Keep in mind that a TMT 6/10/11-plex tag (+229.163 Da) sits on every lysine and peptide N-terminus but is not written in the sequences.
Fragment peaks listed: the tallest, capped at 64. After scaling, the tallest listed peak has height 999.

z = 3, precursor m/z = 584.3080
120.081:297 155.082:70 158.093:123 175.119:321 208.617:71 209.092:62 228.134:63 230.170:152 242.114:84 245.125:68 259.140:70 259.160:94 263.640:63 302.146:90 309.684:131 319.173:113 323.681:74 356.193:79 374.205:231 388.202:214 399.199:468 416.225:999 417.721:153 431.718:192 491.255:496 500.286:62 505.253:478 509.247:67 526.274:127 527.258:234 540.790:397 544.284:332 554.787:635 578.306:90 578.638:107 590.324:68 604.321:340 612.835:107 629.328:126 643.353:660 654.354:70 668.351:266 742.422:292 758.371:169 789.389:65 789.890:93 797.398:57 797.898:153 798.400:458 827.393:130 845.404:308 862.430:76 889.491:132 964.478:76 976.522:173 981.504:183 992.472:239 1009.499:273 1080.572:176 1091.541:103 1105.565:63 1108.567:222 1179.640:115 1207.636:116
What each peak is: Imm-F = 120.08; int PG = 155.08; y1-NH3 = 158.09; y1 = 175.12; y4²⁺ = 208.62; int VQ = 228.13; intact tag = 230.17; int PGS = 242.11; y2-NH3 = 245.13; b2²⁺ = 259.16; y5-H2O²⁺ = 263.64; y3-NH3 = 302.15; y3 = 319.17; b3²⁺ = 323.68; b4²⁺ = 388.20; y4-NH3 = 399.20; y4 = 416.23; b5²⁺ = 431.72; b2-NH3 = 500.29; b6²⁺ = 505.25; y5-H2O = 526.27; y5-NH3 = 527.26; y5 = 544.28; b7²⁺ = 554.79; p-H2O³⁺ = 578.31; p-NH3³⁺ = 578.64; b8²⁺ = 604.32; b3-NH3 = 629.33; y6 = 643.35; b9²⁺ = 668.35; y7 = 742.42; b4-NH3 = 758.37; b5-NH3 = 845.40; b5 = 862.43; y8 = 889.49; y9 = 976.52; a6 = 981.50; b6-NH3 = 992.47; b6 = 1009.50; a7 = 1080.57; b7-NH3 = 1091.54; y10 = 1105.57; b7 = 1108.57; a8 = 1179.64; b8 = 1207.64
Peptide matches:
  MREESFVVQPGSR (firm)
Chemical formula: C72[13C]4H124N21[15N]O23S | Calculated mass: 1749.9035 Da | Precursor error: -0.8 ppm | Bonds covered: 10 of 12 | Protein match: Phenoloxidase 2 (PPO2, Q9V521) | Measured neutral mass: 1749.902 Da

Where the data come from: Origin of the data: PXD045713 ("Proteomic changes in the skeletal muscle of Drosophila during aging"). The sample comes from Drosophila melanogaster. The sample: run type: fraction series; strain: w1118; material: thorax (skeletal muscle), male; mixed conditions: age 1 week and 8 weeks; fraction: 15. The digesting enzyme was trypsin. Spectra were recorded on Orbitrap Fusion using HCD fragmentation.